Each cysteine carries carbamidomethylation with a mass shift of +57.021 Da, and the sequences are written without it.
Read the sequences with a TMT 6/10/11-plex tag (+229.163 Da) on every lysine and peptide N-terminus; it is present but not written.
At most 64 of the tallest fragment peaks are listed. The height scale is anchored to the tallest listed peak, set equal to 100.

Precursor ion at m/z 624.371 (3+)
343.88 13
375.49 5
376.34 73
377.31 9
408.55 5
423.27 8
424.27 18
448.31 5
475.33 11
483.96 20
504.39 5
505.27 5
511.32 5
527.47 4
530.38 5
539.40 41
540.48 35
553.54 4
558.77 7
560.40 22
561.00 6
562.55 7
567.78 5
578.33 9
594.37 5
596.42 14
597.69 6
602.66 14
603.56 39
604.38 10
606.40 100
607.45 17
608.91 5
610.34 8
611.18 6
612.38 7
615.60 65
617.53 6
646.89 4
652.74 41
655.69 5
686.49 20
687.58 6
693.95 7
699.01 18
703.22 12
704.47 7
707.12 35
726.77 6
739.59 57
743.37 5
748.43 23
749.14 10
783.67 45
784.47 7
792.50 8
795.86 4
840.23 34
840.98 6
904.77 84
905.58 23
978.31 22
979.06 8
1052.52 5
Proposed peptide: VLPWLGAIDDSVK - 0.90
PTMs: only the fixed ones
Monoisotopic mass: 1870.0970 Da
Intensity explained: 26%
Protein match: TATA-binding protein-associated factor 172 (BTAF1, O14981)
Residues: 1149-1161
Protein's organism: Homo sapiens
Order not shown by the fragments: V1-P3, W4-G6
Fragment annotation: 376.34 y1+; 739.59 b12-H2O++; 539.40 b3+; 748.43 b12++; 483.96 b7++; 424.27 b2-H2O+; 699.01 b11++; 475.33 y2+; 377.31 y1+ isotope; 792.50 y5+; 562.55 y3+; 448.31 b6++

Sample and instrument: Derived from Homo sapiens. Protein digestion was performed with trypsin. These are CID spectra acquired on Orbitrap Fusion Lumos. The fragment scans are low resolution (about ±0.5 m/z).